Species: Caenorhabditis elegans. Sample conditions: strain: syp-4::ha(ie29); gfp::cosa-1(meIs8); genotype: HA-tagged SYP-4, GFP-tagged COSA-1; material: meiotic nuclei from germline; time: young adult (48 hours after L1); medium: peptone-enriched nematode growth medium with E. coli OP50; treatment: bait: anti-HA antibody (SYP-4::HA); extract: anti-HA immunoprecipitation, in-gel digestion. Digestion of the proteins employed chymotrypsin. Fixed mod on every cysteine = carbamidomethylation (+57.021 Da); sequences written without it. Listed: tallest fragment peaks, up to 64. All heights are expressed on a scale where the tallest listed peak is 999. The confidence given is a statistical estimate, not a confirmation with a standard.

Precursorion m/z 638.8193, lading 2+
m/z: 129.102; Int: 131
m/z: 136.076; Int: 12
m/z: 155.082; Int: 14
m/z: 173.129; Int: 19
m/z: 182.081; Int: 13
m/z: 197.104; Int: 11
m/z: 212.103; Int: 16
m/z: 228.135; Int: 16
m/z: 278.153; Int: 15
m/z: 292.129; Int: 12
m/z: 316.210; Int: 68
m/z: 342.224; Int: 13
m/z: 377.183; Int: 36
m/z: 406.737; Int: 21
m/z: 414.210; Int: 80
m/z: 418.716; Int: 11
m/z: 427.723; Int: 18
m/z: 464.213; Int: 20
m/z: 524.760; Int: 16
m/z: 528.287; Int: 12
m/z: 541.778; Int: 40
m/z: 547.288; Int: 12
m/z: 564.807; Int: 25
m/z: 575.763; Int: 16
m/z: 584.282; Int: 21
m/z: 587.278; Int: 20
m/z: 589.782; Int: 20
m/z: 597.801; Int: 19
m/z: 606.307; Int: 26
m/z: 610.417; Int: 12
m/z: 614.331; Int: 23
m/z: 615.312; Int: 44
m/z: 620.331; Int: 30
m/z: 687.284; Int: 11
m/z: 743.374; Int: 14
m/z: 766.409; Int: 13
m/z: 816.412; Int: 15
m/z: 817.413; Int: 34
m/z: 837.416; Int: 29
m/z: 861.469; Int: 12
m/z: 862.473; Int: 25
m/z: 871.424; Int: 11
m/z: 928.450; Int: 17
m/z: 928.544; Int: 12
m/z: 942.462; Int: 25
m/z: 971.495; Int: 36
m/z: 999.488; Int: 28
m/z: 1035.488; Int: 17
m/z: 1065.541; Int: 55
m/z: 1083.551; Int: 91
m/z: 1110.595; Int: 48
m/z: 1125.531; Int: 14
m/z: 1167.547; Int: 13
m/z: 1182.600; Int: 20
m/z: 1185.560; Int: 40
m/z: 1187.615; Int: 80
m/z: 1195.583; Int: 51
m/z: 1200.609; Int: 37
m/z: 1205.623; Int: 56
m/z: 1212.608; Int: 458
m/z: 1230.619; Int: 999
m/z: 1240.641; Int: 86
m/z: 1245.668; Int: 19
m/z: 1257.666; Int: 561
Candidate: SREIEQQGAKM, probability 0.65
Observed mass: 1275.624 Da
Assigned peaks: 615.312 b5; 971.495 a9; 999.488 b9; 928.450 b8; 278.153 y2; 743.374 b6; 871.424 b7